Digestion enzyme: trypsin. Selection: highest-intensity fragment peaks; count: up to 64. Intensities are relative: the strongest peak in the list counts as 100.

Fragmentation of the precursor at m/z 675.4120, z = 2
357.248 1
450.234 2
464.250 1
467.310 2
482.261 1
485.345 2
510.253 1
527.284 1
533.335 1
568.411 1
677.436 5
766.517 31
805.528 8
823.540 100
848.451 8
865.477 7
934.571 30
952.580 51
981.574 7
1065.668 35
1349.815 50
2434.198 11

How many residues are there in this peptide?
The peptide has 13 residues.

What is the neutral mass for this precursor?
1348.809 Da, i.e. (m/z − 1.00728) × 2.

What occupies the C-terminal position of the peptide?
The residue is lysine (K).

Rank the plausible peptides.
GNILEGPALKPLK
Posterior probability: 99%
Close rivals: none close

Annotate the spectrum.
357.248 y3, 485.345 y4, 510.253 b5-NH3, 527.284 b5, 533.335 y10^2+, 766.517 y7, 823.540 y8, 848.451 b9-NH3, 865.477 b9, 934.571 y9-H2O, 952.580 y9, 1065.668 y10, 1349.815 precursor

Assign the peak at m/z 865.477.
The ion at m/z 865.477 is b9, corresponding to the first 9 residues (GNILEGPAL), charge 1+.